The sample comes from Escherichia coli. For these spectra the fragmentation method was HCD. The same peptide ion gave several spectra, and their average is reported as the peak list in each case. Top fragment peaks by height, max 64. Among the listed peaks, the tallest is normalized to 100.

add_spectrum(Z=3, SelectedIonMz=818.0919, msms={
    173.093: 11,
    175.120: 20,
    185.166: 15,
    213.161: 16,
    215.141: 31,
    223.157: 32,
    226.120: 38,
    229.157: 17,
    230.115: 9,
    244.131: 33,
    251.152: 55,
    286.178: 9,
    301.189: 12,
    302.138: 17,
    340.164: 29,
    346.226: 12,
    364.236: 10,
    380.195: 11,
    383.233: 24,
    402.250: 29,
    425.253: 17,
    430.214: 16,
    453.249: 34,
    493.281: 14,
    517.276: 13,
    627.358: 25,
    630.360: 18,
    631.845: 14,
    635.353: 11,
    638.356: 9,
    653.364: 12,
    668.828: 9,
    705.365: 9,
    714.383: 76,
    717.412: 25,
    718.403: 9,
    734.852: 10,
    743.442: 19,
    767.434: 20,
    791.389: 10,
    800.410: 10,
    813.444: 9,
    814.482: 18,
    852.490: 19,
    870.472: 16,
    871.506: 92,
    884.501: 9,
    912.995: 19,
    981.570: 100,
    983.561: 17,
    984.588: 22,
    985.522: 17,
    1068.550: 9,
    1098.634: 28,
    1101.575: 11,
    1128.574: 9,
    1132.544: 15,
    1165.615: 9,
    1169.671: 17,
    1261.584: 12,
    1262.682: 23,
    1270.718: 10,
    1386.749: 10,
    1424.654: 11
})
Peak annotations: 871.506 y9; 251.152 b2; 223.157 a2; 402.250 y4; 1098.634 y11; 984.588 y10; 175.120 y1; 743.442 y7; 814.482 y8; 630.360 y6; 1169.671 y12; 517.276 y5; 346.226 b3-H2O; 1101.575 y21++; 791.389 b14++; 734.852 b13++; 364.236 b3; 1270.718 y13; 668.828 b12-H2O++
Top candidate: HLLSMKDNDQTANLGALIDAGVR (99%)
Mods: none; Elemental formula: C103H174N32O35S; Intensity explained: 33%; Bonds covered: 13 of 22